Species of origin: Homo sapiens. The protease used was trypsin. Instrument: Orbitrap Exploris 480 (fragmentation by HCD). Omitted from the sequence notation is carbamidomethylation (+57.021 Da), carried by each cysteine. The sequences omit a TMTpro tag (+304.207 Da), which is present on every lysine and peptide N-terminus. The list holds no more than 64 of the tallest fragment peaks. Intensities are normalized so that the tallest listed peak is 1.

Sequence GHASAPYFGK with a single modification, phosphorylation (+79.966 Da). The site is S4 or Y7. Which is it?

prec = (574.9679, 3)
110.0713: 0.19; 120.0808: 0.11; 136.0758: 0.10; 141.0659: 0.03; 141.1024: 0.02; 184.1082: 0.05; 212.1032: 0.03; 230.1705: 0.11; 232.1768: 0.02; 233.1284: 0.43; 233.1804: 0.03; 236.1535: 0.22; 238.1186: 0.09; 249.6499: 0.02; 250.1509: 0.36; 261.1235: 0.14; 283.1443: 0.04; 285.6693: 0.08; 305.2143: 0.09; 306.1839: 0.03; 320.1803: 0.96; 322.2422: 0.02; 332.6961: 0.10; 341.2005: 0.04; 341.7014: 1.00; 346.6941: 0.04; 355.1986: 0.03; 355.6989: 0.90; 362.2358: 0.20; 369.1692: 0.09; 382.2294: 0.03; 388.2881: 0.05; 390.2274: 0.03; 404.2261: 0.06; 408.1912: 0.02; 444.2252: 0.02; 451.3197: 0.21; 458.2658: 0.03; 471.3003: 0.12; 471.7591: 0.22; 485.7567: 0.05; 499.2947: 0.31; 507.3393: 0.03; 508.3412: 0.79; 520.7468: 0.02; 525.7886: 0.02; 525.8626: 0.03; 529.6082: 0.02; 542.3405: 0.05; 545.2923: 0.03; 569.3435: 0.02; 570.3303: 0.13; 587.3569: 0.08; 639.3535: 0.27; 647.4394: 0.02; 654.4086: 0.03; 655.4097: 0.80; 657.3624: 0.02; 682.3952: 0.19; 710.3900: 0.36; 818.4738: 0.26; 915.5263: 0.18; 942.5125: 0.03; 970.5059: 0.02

Looking at b4++ at 369.1692, y4+ at 818.4738 and y5+ at 915.5263, the match is with S4, not with Y7. Site assignment: S4 (GHAS(+79.97)APYFGK).

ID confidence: near certain, 99%
Assignments:
110.0713: H immonium
120.0808: F immonium
136.0758: Y immonium
233.1284: internal PY-CO
250.1509: b2++
261.1235: internal PY
285.6693: b3++
305.2143: whole tag
320.1803: b4-H3PO4++
355.6989: b5-H3PO4++
362.2358: b1+
369.1692: b4++
404.2261: b6-H3PO4++
408.1912: internal PYF
451.3197: y1+
458.2658: y5++
471.3003: a2+
485.7567: b7-H3PO4++
499.2947: b2+
508.3412: y2+
542.3405: a3+
570.3303: b3+
639.3535: b4-H3PO4+
655.4097: y3+
710.3900: b5-H3PO4+
818.4738: y4+
915.5263: y5+
970.5059: b7-H3PO4+